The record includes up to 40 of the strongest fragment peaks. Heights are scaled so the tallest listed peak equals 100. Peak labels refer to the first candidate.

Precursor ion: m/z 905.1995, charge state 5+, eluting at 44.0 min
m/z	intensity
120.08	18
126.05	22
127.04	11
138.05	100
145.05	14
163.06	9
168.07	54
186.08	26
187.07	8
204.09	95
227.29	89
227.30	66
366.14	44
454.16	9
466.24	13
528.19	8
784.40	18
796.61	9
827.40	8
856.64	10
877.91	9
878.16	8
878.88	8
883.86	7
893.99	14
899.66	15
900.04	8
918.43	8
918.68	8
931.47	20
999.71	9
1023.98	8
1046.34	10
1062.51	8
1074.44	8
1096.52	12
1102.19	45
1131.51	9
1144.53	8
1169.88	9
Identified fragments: no assignments
Suggested sequence: no peptide assigned

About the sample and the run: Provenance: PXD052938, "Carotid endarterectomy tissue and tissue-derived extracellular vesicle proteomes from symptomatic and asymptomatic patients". Organism: Homo sapiens. Enzyme used for proteolysis: trypsin. Peptides were fragmented with HCD and the spectra were recorded on Orbitrap Exploris 480.